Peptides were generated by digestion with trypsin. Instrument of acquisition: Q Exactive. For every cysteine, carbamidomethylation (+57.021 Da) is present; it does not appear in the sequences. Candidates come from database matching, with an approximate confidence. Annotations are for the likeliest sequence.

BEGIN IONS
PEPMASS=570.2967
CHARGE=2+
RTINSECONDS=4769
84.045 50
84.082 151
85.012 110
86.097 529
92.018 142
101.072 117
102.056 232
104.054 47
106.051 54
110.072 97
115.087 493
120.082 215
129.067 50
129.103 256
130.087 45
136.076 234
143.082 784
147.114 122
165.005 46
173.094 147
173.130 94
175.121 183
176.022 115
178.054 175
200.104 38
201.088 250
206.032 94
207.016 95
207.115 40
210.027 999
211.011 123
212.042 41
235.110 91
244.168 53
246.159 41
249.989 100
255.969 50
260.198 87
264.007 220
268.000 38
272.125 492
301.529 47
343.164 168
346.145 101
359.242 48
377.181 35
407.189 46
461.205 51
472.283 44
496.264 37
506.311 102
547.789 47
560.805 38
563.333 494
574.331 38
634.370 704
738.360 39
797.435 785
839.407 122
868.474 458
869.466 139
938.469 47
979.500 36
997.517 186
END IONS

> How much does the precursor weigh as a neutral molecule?
1138.579 Da, found by subtracting 1.00728 from the m/z and multiplying the difference by 2.

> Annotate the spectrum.
175.12 y1 +R; 246.16 y2 +A; 359.24 y3 +L; 506.31 y4 +F; 563.33 y5 +G; 634.37 y6 +A; 797.44 y7 +Y; 868.47 y8 +A; 997.52 y9 +E; 143.08 b2 +AA; 272.13 b3 +E; 343.16 b4 +A; 979.50 y9-H2O; 115.09 a2; 101.07 int. AG-CO; 129.07 int. AG; 173.09 int. AE-CO; 201.09 int. AE; 207.12 int. AY-CO; 235.11 int. AY; 84.05 Imm-E-H2O; 86.10 Imm-L/I; 102.06 Imm-E; 120.08 Imm-F; 136.08 Imm-Y

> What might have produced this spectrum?
* AAEAYAGFLAR (secure, 99%)

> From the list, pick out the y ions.
y1, y2, y3, y4, y5, y6, y7, y8 and y9.

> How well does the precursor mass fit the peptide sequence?
Using the theoretical m/z of 570.2958, one obtains an error of +1.5 ppm.

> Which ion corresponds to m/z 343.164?
The m/z 343.164 peak is b4, meaning the first 4 residues (AAEA), charge 1+.

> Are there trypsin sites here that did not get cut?
No.